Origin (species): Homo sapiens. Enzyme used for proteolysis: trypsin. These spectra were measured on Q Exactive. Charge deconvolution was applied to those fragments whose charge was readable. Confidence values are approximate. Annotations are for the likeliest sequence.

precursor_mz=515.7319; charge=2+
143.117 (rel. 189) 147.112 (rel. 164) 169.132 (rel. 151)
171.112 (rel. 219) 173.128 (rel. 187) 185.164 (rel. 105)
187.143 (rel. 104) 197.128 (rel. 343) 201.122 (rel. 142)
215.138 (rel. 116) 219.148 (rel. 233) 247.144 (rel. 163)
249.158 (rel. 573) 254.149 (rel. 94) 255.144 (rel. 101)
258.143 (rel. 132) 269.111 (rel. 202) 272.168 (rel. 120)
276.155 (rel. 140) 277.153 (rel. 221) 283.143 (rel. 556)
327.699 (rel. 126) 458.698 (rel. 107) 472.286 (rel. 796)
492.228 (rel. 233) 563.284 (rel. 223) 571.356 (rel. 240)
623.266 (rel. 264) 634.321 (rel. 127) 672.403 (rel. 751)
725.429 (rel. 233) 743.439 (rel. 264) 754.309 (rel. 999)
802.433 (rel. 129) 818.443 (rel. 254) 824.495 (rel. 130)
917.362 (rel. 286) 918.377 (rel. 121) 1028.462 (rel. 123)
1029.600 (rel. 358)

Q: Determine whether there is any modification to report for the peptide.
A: None to report.

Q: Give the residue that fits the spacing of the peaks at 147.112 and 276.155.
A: Subtraction gives 129.043, which matches the residue mass of glutamate (E) (129.043).

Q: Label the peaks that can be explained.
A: 147.112 = y(1) +K, 276.155 = y(2) +E, 492.228 = y(4) +SE, 623.266 = y(5) +M, 754.309 = y(6) +M, 917.362 = y(7) +Y, 277.153 = b(2) +LY, 258.143 = y(2)-H2O, 249.158 = a(2)

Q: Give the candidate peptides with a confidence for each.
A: LYMMSEEK (very strong, 99%)